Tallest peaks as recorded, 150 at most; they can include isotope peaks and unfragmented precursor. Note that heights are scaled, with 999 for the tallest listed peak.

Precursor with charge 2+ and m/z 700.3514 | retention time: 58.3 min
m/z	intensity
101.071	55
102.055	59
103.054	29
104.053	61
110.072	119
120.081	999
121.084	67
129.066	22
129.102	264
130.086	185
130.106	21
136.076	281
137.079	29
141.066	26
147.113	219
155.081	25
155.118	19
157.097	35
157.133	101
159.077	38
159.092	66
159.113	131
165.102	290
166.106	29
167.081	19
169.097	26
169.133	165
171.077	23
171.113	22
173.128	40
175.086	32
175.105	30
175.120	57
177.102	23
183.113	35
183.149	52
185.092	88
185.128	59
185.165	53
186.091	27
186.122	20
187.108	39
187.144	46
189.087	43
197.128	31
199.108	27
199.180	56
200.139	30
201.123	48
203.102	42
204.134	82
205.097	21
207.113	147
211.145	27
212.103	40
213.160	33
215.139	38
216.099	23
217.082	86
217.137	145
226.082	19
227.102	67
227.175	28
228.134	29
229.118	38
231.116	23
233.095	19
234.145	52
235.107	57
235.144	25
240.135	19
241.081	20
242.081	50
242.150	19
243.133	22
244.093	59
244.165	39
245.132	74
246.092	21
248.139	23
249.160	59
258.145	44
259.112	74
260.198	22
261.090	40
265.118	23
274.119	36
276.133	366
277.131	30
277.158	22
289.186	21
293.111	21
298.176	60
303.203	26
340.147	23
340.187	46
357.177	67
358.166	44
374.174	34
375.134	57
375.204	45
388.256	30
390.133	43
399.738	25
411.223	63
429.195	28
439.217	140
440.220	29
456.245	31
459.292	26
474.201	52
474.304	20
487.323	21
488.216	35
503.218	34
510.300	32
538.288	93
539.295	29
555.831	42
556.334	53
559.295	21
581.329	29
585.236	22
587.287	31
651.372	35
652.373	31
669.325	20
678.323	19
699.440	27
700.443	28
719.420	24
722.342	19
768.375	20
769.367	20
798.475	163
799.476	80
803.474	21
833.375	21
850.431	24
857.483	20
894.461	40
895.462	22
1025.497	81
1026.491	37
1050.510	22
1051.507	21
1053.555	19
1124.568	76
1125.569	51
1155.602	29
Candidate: FQVMNEIVYEK
Probability: 0.99
Modified residues: none
Molecular formula: C64H98N14O19S
Theoretical neutral mass: 1398.6853 Da
Intensity explained: 41%
Cleavages seen: 7 of 10
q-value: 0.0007
Protein: U5 small nuclear ribonucleoprotein 200 kDa helicase (Brr2, Q9VUV9)
Protein positions: 701-711
Taxon: Drosophila melanogaster
Peak labels: 147.113 y(1), 439.217 y(3), 538.288 y(4), 651.372 y(5), 894.461 y(7), 1025.497 y(8), 1124.568 y(9), 276.133 b(2), 375.204 b(3), 129.102 y(1)-H2O, 130.086 y(1)-NH3, 258.145 y(2)-H2O, 248.139 a(2), 357.177 internal NEI, 375.134 internal MNE, 456.245 internal NEIV, 474.201 internal VMNE, 488.216 internal MNEI, 101.071 imm Q, 102.055 imm E, 104.053 imm M, 120.081 imm F, 136.076 imm Y, 121.084 imm F iso1, 130.106 y(1)-H2O iso1, 137.079 imm Y iso1, 440.220 y(3) iso1, 539.295 y(4) iso1, 895.462 y(7) iso1, 1125.569 y(9) iso1

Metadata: Source species: Drosophila melanogaster. Digestion was done with trypsin. The peptide ions were fragmented by HCD; the mass spectrometer was Q Exactive.